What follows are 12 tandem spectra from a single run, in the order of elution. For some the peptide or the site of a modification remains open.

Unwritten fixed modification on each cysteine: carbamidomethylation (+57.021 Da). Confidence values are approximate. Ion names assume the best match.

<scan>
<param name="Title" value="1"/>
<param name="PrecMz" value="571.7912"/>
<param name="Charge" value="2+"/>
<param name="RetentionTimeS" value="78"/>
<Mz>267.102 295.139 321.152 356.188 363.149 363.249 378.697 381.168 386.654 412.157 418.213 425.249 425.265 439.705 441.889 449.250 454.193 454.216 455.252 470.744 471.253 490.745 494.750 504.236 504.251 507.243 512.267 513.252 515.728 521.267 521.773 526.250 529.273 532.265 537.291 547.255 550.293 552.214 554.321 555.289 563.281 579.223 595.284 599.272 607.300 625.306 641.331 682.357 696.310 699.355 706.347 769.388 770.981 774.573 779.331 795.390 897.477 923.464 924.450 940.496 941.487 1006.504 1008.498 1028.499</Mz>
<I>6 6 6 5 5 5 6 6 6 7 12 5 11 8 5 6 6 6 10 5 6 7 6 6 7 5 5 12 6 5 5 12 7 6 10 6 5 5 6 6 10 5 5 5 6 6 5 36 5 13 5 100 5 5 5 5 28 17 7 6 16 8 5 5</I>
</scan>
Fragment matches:
356.188 → b3-H2O+
425.265 → y3+
470.744 → y7++
512.267 → y8-H2O++
521.267 → y8++
521.773 → y8++ 13C
563.281 → p-NH3++
682.357 → y5+
769.388 → y6+
923.464 → y7-NH3+
940.496 → y7+
Likeliest peptide: TTK(+43.01)SEQHLR
Match confidence: 85%
Modifications: carbamylation on K3
Observed mass: 1141.568 Da

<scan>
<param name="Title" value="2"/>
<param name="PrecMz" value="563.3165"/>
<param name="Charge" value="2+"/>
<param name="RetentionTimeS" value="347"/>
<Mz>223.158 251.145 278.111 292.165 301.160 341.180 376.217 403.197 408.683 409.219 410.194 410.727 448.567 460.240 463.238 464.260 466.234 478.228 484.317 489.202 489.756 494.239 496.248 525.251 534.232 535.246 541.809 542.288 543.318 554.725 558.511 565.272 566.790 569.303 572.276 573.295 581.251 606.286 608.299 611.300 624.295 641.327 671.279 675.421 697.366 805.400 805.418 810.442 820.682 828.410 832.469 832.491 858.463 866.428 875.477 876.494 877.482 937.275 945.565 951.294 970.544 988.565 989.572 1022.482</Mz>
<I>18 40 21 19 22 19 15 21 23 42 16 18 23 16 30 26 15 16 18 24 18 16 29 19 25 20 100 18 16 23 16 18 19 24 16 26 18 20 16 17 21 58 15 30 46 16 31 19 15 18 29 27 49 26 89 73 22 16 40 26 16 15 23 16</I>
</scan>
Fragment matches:
223.158 → a2+
409.219 → b4+
496.248 → b5+
805.418 → b8-H2O+
858.463 → y8-NH3+
875.477 → y8+
988.565 → y9+
Likeliest peptide: HLSASQKALK(+43.01)
Match confidence: 25%
Could also be: HLSASQK(+43.01)ALK (prob. 15%)
These differ only in where the modification sits.
Observed mass: 1124.618 Da

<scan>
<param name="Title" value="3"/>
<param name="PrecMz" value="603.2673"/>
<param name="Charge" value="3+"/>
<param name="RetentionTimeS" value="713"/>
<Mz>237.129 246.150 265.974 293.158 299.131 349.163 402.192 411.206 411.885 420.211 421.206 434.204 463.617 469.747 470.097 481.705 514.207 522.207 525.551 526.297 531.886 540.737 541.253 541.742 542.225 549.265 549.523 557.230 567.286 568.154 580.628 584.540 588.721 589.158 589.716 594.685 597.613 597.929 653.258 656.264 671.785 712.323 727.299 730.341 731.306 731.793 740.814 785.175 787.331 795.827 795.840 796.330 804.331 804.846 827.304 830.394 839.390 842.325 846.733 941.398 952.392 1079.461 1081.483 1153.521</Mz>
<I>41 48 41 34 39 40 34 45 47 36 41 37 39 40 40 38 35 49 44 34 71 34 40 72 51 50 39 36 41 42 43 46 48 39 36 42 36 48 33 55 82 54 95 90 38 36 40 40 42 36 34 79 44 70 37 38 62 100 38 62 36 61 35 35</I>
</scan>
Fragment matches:
434.204 → b7++
541.253 → b9++
542.225 → y4+
549.265 → b5-H2O+
567.286 → b5+
656.264 → y5+
671.785 → y11++
712.323 → b6-H2O+
727.299 → y6+
730.341 → b6+
731.306 → y12-H2O++
731.793 → y12-NH3++
795.840 → y13-NH3++
804.331 → y13++
842.325 → y7+
941.398 → y8+
1081.483 → b9+
Likeliest peptide: SIQHTYHVDANDHDR
Match confidence: 99%
Modifications: none
Observed mass: 1806.780 Da
Cleavage: one end was not made by the enzyme

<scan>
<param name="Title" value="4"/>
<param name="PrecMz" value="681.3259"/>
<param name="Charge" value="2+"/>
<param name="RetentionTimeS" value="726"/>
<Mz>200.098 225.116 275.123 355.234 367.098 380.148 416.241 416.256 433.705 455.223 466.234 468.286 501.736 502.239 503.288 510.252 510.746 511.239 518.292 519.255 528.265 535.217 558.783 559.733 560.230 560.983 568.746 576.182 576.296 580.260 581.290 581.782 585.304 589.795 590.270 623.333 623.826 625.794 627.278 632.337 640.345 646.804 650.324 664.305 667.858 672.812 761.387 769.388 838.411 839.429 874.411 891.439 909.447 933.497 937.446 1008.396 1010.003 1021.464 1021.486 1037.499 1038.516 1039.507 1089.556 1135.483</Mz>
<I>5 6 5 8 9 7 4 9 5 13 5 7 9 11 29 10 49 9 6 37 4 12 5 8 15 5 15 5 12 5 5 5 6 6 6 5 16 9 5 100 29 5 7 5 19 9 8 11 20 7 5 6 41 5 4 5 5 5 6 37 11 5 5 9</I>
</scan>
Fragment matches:
355.234 → b3+
367.098 → internal-QAS(+79.97)
416.256 → y3+
455.223 → y8-H3PO4++
466.234 → internal-HSLQ
503.288 → y4+
519.255 → y9-H3PO4++
559.733 → y9-NH3++
632.337 → p-H3PO4++
640.345 → y5+
672.812 → p-NH3++
761.387 → b7-H3PO4+
769.388 → y6+
838.411 → y7-H3PO4+
909.447 → y8-H3PO4+
1037.499 → y9-H3PO4+
1089.556 → b10-H3PO4+
1135.483 → y9+
Likeliest peptide: LIQAS(+79.97)EHSLQR
Match confidence: 99%
Modifications: phosphorylation on S5
Observed mass: 1360.637 Da

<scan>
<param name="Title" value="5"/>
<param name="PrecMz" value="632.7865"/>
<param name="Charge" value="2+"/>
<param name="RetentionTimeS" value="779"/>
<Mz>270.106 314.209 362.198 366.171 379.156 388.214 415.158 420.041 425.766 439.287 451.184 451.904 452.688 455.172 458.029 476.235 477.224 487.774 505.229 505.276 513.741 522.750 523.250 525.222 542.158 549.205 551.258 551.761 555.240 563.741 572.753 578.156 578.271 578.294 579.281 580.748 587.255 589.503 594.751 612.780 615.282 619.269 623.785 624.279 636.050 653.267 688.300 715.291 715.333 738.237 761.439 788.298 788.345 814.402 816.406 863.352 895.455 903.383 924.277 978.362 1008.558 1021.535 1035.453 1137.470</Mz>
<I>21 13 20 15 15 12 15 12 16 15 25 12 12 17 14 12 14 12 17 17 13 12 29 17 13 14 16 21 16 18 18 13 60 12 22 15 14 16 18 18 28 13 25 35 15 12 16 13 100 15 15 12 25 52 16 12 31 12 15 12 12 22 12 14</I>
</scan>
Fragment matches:
362.198 → y3+
451.184 → b4+
477.224 → y4+
513.741 → y9-H2O++
522.750 → y9++
551.258 → y10++
551.761 → y10++ 13C
578.271 → y5+
623.785 → p-H2O++
624.279 → p-NH3++
715.333 → y6+
788.345 → b7+
814.402 → y7+
903.383 → b8+
Likeliest peptide: YGTEVHTDTNK
Match confidence: 99%
Modifications: none
Observed mass: 1263.558 Da
Cleavage: one end was not made by the enzyme

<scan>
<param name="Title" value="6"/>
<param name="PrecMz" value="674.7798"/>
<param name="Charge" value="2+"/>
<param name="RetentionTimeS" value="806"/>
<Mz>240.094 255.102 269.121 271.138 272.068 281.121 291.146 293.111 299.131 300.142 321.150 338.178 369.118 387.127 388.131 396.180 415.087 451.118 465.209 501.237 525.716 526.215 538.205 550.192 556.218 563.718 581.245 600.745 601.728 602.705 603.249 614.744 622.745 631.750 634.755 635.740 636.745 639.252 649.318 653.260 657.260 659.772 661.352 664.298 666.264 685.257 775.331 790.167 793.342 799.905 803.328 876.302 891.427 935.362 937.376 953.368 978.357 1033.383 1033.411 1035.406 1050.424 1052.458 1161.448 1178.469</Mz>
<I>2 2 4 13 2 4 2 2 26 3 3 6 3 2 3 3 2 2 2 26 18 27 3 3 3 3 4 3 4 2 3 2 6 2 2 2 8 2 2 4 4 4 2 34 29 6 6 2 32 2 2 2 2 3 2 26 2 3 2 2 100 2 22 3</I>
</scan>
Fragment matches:
271.138 → a3+
281.121 → b3-H2O+
293.111 → internal-EY
299.131 → b3+
321.150 → y2-NH3+
338.178 → y2+
369.118 → internal-PCE-H2O
387.127 → internal-PCE
396.180 → b4+
501.237 → y3+
525.716 → y7++
538.205 → b5-H2O+
550.192 → internal-PCEY
556.218 → b5+
622.745 → y9-NH3++
657.260 → a6+
664.298 → y4+
666.264 → p-NH3++
685.257 → b6+
775.331 → y5-H2O+
793.342 → y5+
935.362 → y6-H2O+
953.368 → y6+
1033.411 → y7-NH3+
1050.424 → y7+
1161.448 → y8-NH3+
1178.469 → y8+
Likeliest peptide: ST(-18.01)QPCEYYYR
Match confidence: 50%
Could also be: S(-18.01)TQPCEYYYR (prob. 40%)
These differ only in where the modification sits.
Observed mass: 1347.545 Da

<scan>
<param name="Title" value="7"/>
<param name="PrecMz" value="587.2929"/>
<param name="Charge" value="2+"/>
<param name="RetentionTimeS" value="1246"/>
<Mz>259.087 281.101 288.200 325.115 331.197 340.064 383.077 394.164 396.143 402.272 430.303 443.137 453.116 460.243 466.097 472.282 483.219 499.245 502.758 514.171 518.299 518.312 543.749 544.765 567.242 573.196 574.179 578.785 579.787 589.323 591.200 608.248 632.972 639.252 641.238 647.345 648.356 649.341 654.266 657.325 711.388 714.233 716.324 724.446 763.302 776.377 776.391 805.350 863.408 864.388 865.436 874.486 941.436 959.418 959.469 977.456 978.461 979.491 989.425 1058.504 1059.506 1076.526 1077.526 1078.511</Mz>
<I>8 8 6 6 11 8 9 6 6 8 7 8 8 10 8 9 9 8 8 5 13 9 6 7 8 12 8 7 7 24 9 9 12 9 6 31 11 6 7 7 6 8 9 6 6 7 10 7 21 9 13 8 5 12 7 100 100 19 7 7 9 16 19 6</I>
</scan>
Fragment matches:
288.200 → y2+
518.312 → y4+
578.785 → p-NH3++
639.252 → b6-NH3+
647.345 → y5+
776.391 → y6+
863.408 → y7+
959.469 → y8-H2O+
977.456 → y8+
978.461 → y8+ 13C
1058.504 → y9-H2O+
1059.506 → y9-NH3+
1076.526 → y9+
1077.526 → y9+ 13C
Likeliest peptide: PVNSEEMVLR
Match confidence: 99%
Modifications: none
Observed mass: 1172.571 Da

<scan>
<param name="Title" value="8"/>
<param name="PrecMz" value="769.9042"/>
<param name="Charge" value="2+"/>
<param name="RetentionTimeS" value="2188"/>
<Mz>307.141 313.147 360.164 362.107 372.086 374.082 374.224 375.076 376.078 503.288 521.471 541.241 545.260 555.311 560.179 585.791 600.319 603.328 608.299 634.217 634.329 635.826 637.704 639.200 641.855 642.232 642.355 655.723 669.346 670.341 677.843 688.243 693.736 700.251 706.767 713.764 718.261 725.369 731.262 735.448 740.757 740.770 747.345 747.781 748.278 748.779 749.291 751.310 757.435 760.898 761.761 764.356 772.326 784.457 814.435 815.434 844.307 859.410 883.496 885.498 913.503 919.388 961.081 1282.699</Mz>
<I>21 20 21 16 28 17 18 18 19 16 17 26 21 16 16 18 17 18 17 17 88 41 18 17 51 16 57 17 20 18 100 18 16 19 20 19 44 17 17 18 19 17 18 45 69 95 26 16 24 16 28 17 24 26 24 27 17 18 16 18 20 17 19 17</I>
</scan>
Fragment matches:
313.147 → internal-SPQ
545.260 → y5+
608.299 → b6-H2O+
634.329 → y12++
677.843 → y13++
725.369 → b7+
760.898 → p-H2O++
814.435 → y8+
913.503 → y9+
Likeliest peptide: AISPQEVGVLTGPDR
Match confidence: 75%
Observed mass: 1537.794 Da

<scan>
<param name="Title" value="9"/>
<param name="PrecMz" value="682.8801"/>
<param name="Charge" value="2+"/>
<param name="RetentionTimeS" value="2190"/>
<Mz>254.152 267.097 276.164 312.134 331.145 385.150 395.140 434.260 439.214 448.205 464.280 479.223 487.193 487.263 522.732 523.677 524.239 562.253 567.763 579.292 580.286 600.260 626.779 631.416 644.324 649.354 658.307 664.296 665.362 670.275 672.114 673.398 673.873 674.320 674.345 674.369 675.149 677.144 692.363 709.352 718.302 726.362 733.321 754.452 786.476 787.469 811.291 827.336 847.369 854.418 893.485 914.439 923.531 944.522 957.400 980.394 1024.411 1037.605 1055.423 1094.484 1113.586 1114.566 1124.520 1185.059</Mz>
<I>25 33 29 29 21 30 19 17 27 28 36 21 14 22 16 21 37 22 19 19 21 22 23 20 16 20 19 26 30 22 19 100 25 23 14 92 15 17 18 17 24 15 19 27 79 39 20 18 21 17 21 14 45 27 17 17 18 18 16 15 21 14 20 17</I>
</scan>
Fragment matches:
562.253 → b5-NH3+
579.292 → b5+
673.398 → y6+
673.873 → p-H2O++
674.345 → b6-H2O+
674.369 → p-NH3++
692.363 → b6+
786.476 → y7+
923.531 → y8+
Likeliest peptide: QEALHLGSQLLR
Match confidence: 45%
Observed mass: 1363.746 Da

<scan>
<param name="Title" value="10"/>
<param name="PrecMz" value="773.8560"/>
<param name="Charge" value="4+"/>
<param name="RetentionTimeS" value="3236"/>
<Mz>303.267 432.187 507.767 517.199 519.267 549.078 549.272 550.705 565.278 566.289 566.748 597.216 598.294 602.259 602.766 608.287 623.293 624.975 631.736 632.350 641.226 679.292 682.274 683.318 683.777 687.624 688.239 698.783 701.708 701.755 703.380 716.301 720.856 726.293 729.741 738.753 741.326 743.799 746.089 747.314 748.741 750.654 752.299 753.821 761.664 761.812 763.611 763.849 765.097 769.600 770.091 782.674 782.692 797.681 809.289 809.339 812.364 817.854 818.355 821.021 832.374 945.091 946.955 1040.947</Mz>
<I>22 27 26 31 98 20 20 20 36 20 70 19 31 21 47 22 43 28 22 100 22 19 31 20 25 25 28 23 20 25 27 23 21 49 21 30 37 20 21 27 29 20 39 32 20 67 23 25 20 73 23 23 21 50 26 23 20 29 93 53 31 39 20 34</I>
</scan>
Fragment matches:
432.187 → internal-CSAL
507.767 → y9++
517.199 → b8++
519.267 → y4+
565.278 → y10++
566.748 → b9++
602.259 → b10++
632.350 → y5+
682.274 → b11++
703.380 → y6+
720.856 → y13-H2O++
752.299 → b13-H2O++
769.600 → p-NH3++++
809.339 → b14-NH3++
817.854 → b14++
821.021 → b22+++
Likeliest peptide: LQENNHCHVACSALITDDLT(-18.01)DAIICAR
Match confidence: 10%
Could also be: LQENNHCHVACSALITDDLTD(-18.01)AIICAR (prob. 5%); LQENNHCHVACS(-18.01)ALITDDLTDAIICAR (prob. 5%); LQENNHCHVACSALIT(-18.01)DDLTDAIICAR (prob. 5%)
These differ only in where the modification sits.
Observed mass: 3091.395 Da

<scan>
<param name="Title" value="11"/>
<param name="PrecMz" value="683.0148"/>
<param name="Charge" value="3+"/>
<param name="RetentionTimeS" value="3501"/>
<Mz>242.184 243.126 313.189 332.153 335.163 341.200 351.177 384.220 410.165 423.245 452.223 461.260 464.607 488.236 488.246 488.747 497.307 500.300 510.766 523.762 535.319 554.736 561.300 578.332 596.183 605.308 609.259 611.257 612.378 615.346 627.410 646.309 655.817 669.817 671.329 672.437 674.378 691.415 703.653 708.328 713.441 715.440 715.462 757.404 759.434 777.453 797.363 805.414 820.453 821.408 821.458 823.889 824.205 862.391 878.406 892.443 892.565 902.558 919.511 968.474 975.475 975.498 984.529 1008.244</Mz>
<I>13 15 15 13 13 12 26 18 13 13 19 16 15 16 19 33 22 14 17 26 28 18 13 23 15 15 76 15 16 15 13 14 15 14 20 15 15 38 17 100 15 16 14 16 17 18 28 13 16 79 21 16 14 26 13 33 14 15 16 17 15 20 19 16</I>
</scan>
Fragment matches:
351.177 → b3+
488.246 → b9-H2O++
488.747 → b9-NH3++
523.762 → b10-H2O++
561.300 → y4-NH3+
578.332 → y4+
605.308 → y10-NH3++
609.259 → b5+
669.817 → b12-H2O++
674.378 → y5-NH3+
691.415 → y5+
708.328 → b6+
820.453 → y6+
821.408 → b7+
892.443 → b8+
975.498 → b9-H2O+
Likeliest peptide: NVHEEVIATAYEIIK(+43.01)M(+15.99)K
Match confidence: 55%
Could also be: NVHEEVIATAYEIIKM(+15.99)K(+43.01) (prob. 35%)
These differ only in where the modification sits.
Observed mass: 2046.023 Da

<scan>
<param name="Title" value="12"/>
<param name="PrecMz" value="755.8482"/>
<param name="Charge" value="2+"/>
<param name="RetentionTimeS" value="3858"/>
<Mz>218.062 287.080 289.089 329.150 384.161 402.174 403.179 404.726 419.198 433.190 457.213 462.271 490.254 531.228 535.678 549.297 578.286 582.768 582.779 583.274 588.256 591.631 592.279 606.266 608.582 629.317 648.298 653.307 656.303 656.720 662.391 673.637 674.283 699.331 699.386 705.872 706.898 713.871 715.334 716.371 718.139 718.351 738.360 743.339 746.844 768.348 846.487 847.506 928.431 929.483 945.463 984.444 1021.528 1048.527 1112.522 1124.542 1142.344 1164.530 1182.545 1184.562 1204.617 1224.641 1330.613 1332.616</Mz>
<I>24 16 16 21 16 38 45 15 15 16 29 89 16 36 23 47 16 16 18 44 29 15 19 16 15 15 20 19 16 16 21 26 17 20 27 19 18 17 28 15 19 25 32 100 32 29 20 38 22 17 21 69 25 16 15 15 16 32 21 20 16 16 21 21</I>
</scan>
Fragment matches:
329.150 → y2+
419.198 → a3+
743.339 → b6+
746.844 → p-H2O++
768.348 → y7+
984.444 → b9+
1164.530 → b11-H2O+
1182.545 → b11+
Likeliest peptide: WPYPQAPSGPTFY
Match confidence: 35%
Observed mass: 1509.682 Da

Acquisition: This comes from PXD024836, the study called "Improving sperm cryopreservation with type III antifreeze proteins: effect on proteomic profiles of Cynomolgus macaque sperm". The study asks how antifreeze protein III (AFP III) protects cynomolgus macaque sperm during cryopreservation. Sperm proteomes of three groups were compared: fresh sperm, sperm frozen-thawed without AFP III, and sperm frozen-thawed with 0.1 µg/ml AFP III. Sample conditions: organism: Macaca fascicularis; material: sperm. Cleaved with trypsin. Source instrument: timsTOF Pro.